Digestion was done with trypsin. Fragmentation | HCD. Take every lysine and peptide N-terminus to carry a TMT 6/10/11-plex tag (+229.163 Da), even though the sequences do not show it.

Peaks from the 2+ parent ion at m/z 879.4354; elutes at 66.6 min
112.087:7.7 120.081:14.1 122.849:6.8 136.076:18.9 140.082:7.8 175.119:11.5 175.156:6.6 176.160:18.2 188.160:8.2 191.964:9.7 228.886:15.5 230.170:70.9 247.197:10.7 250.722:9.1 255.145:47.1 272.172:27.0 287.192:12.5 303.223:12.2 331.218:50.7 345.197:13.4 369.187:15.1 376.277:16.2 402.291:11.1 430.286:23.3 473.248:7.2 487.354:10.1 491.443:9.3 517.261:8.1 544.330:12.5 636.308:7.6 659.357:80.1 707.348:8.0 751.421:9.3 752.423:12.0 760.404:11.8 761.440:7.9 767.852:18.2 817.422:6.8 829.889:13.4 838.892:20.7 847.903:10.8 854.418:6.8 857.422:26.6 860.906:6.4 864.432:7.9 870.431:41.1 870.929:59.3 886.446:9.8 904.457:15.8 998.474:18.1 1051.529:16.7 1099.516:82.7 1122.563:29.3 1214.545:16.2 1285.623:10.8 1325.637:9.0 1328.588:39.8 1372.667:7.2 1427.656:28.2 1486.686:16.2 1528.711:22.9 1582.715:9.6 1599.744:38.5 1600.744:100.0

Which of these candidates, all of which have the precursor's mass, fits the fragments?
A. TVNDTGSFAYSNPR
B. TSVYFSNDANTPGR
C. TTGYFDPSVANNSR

Option A, TVNDTGSFAYSNPR. Compare the matched b and y ions: 22 for A, 3 for B and 3 for C.

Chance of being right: 0.99
Fragment assignments: immonium R-NH3 (112.087), immonium F (120.081), immonium Y (136.076), y1 (175.119), cleaved tag (230.170), y2-NH3 (255.145), y2 (272.172), a1 (303.223), b1 (331.218), y3-NH3 (369.187), a2 (402.291), b2 (430.286), y4 (473.248), b3 (544.330), y5 (636.308), b4 (659.357), y6 (707.348), b5 (760.404), b6 (817.422), y7 (854.418), prec-H2O++ (870.431), prec-NH3++ (870.929), b7-H2O (886.446), b7 (904.457), y9 (998.474), b8 (1051.529), y10 (1099.516), b9 (1122.563), y11 (1214.545), b10 (1285.623), y12 (1328.588), b11 (1372.667), y13 (1427.656)